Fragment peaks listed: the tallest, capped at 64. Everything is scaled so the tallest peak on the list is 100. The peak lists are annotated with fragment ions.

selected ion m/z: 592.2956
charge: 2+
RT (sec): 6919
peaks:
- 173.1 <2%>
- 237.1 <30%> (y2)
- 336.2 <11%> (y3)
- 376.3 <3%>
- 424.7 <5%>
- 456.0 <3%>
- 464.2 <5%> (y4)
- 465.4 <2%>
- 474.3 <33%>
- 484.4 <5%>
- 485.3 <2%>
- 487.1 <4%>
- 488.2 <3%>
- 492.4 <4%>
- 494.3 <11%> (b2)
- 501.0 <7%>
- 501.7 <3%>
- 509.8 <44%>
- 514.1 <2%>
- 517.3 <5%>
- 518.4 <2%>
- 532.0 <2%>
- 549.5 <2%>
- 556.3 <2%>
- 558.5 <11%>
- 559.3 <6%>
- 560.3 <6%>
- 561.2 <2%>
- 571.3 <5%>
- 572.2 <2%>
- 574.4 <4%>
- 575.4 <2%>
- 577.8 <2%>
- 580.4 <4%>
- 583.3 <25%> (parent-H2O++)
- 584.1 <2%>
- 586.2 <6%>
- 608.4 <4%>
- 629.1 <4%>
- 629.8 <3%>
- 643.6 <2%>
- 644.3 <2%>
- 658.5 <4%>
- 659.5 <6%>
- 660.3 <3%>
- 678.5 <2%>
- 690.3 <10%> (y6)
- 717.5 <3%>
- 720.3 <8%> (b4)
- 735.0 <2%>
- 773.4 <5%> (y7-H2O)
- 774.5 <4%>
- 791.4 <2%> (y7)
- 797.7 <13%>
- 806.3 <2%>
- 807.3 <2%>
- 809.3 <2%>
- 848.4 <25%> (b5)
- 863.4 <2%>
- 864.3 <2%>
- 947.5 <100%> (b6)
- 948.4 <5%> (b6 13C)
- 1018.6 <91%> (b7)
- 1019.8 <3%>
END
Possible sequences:
1. [TMT6plex]-YTPEQVAM[Oxidation]: 99%
Chemical formula: C49[13C]4H83N10[15N]O17S; Theoretical neutral mass: 1182.5794 Da; Precursor mass error: -2.3 ppm; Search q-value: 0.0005; Protein: Fructose-bisphosphate aldolase B (Aldob, P00884); Residues: 244-251; Precursor neutral mass: 1182.577 Da

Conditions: Taxonomy: Rattus norvegicus. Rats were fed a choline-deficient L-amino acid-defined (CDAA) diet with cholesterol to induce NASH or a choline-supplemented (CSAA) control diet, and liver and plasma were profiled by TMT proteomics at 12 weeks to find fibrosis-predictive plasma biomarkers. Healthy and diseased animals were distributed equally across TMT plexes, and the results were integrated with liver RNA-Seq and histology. Enzymatic digestion was performed using trypsin. Mass spectrometer: Orbitrap Fusion Lumos. Fragmentation method: CID. Low-resolution MS/MS; allow 0.5 m/z on fragment masses.